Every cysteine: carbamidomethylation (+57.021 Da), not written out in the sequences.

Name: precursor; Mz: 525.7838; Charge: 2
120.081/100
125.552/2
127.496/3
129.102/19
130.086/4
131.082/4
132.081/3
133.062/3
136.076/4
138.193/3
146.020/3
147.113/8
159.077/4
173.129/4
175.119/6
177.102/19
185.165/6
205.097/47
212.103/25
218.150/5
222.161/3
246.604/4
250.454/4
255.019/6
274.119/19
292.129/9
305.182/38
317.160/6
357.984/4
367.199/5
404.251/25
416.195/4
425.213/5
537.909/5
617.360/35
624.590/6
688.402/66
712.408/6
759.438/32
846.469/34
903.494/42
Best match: FGSAANVVSAK (confident)
Elemental formula: C46H75N13O15 | Precursor error: +2.4 ppm | Explained intensity: 82% | Bond coverage: 9 of 10 | Protein match: E3 SUMO-protein ligase ZBED1 (ZBED1, O96006) | Taxon: Homo sapiens | Order taken from the database: N6-V7
Peak annotations:
147.113	y1
218.150	y2
305.182	y3
404.251	y4
617.360	y6
688.402	y7
759.438	y8
846.469	y9
903.494	y10
205.097	b2
292.129	b3
129.102	y1-H2O
130.086	y1-NH3
274.119	b3-H2O
416.195	b5-H2O
177.102	a2
131.082	int SA-CO
159.077	int SA
120.081	imm(F)

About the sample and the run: The sample was taken from Homo sapiens. Acquired with HCD fragmentation.